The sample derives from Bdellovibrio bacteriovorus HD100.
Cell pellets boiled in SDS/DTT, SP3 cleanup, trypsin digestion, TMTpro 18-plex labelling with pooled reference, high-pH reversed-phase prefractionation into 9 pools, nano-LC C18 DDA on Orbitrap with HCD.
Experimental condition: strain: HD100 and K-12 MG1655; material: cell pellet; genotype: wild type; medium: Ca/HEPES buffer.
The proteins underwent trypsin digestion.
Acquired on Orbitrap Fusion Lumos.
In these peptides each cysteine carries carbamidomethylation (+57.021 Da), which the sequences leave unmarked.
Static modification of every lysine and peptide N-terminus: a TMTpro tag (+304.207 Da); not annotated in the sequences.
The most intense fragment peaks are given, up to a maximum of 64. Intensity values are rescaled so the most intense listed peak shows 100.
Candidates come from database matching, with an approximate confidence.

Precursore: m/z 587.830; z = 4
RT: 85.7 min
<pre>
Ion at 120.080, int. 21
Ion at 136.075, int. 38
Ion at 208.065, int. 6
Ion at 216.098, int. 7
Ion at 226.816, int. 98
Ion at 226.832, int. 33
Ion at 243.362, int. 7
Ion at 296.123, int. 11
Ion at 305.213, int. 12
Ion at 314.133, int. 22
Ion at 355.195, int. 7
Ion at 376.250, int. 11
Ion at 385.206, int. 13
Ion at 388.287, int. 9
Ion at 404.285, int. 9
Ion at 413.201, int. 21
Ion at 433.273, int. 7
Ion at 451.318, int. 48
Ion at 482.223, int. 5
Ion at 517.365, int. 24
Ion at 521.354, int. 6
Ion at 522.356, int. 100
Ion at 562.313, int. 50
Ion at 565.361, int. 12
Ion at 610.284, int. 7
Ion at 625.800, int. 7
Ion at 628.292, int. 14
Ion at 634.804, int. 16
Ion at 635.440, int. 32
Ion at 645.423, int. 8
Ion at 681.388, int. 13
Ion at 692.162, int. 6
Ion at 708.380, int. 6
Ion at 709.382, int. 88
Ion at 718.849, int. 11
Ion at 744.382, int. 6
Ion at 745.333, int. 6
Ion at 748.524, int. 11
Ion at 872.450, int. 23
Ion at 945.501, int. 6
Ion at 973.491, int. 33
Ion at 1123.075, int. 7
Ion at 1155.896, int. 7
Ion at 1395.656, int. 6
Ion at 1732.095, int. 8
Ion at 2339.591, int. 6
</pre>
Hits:
1. AGEFYTPSEVSQLLAK - confident
Modified residues: only the fixed ones | Calculated mass: 2347.2921 Da | Intensity explained: 63% | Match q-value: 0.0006 | Protein: site-specific DNA-methyltransferase (adenine-specific) (hsdM, Q6MH61) | Residues: 181-196 | Taxon: Bdellovibrio bacteriovorus | Measured neutral mass: 2347.291 Da | Residues whose order the peaks leave open: P7-Q12
Ions assigned:
<pre>
Ion at 120.080, int. 21 F immonium
Ion at 136.075, int. 38 Y immonium
Ion at 208.065, int. 6 n/a
Ion at 216.098, int. 7 int. SQ
Ion at 226.816, int. 98 n/a
Ion at 226.832, int. 33 n/a
Ion at 243.362, int. 7 n/a
Ion at 296.123, int. 11 int. PSE-H2O
Ion at 305.213, int. 12 intact tag
Ion at 314.133, int. 22 int. PSE
Ion at 355.195, int. 7 n/a
Ion at 376.250, int. 11 b1
Ion at 385.206, int. 13 n/a
Ion at 388.287, int. 9 n/a
Ion at 404.285, int. 9 n/a
Ion at 413.201, int. 21 int. PSEV
Ion at 433.273, int. 7 b2
Ion at 451.318, int. 48 y1
Ion at 482.223, int. 5 n/a
Ion at 517.365, int. 24 n/a
Ion at 521.354, int. 6 n/a
Ion at 522.356, int. 100 y2
Ion at 562.313, int. 50 b3
Ion at 565.361, int. 12 n/a
Ion at 610.284, int. 7 n/a
Ion at 625.800, int. 7 n/a
Ion at 628.292, int. 14 int. PSEVSQ
Ion at 634.804, int. 16 n/a
Ion at 635.440, int. 32 y3
Ion at 645.423, int. 8 n/a
Ion at 681.388, int. 13 a4
Ion at 692.162, int. 6 n/a
Ion at 708.380, int. 6 n/a
Ion at 709.382, int. 88 b4
Ion at 718.849, int. 11 n/a
Ion at 744.382, int. 6 n/a
Ion at 745.333, int. 6 n/a
Ion at 748.524, int. 11 y4
Ion at 872.450, int. 23 b5
Ion at 945.501, int. 6 a6
Ion at 973.491, int. 33 b6
Ion at 1123.075, int. 7 n/a
Ion at 1155.896, int. 7 n/a
Ion at 1395.656, int. 6 n/a
Ion at 1732.095, int. 8 n/a
Ion at 2339.591, int. 6 n/a
</pre>